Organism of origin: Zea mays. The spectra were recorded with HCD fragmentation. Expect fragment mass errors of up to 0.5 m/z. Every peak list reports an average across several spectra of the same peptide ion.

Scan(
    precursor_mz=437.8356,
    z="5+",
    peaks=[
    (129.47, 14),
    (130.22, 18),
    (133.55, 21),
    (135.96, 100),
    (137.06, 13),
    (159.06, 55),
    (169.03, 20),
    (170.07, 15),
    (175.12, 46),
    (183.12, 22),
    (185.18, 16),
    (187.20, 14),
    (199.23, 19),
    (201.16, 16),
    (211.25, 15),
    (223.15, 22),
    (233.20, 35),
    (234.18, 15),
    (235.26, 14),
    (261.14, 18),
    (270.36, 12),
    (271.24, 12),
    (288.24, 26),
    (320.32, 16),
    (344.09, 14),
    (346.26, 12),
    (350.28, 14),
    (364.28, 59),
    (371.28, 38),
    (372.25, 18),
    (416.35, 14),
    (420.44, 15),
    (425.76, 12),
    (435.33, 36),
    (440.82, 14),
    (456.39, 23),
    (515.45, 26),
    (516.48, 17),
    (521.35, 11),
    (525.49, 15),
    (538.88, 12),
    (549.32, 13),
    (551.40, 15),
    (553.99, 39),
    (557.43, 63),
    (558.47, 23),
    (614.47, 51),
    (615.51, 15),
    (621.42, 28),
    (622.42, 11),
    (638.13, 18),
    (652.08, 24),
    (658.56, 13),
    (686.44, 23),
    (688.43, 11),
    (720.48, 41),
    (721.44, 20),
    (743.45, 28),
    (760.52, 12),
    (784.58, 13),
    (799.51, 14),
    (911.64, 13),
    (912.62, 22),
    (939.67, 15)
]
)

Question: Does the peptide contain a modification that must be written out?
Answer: Yes - oxidation on M17.

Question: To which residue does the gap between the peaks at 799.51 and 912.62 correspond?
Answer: The match is leucine or isoleucine (L/I): gap 113.11, residue mass 113.08.

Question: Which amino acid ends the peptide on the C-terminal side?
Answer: R (arginine).

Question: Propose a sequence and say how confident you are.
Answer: ILHPGGSHIHGPVVYWM(ox)LR - 95%

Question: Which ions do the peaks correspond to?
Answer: 135.96 imm. Y, 159.06 imm. W, 175.12 y1+, 199.23 a2+, 288.24 y2+, 346.26 b3-H2O+, 364.28 b3+, 435.33 y3+, 525.49 b10++, 553.99 b11++, 557.43 b6-H2O+, 558.47 b6-H2O+ M+1, 621.42 y4+, 622.42 y4+ M+1, 652.08 b13++, 784.58 y5+, 799.51 b8+, 911.64 y16++, 912.62 b9+

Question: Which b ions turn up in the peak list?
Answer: b3, b8, b9, b10, b11 and b13.

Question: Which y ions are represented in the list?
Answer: y1, y2, y3, y4, y5 and y16.

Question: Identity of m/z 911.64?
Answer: That's y16++ at m/z 911.64, in other words the last 16 residues (PGGSHIHGPVVYWMLR), charge 2+.